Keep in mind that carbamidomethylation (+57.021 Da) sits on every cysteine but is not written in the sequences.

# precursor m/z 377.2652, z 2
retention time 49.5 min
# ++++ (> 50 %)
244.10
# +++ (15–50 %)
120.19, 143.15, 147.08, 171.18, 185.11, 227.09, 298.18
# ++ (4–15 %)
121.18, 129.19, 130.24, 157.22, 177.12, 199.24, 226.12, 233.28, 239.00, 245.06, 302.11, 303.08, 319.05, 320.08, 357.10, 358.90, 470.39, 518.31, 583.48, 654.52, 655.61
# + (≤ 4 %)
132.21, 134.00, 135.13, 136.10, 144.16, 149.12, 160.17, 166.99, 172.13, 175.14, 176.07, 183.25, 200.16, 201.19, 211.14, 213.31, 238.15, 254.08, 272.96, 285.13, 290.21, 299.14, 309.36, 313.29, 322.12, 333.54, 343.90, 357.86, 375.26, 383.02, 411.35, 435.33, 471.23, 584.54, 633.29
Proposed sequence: VAILLPK
Probability: 0.99
PTMs: none
Calculated mass: 752.5160 Da
Precursor mass error: -0.2 ppm
Share of listed intensity explained: 47%
Cleavages seen: 5 of 6
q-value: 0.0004
Measured neutral mass: 752.516 Da
Order not fixed by the main ion series: none
Identified fragments: 147.08 (y1); 244.10 (y2); 470.39 (y4); 583.48 (y5); 654.52 (y6); 171.18 (b2); 129.19 (y1-H2O); 226.12 (y2-H2O); 143.15 (a2); 471.23 (y4+i); 584.54 (y5+i); 655.61 (y6+i)

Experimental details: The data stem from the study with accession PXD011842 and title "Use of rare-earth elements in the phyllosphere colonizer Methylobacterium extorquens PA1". The biological material was derived from Methylorubrum extorquens PA1. Recorded for this sample: strain: PA1; material: bacterial cells. Enzyme: trypsin. Run on Orbitrap Fusion, fragmented with HCD. Fragment masses are of low resolution, good to about 0.5 m/z.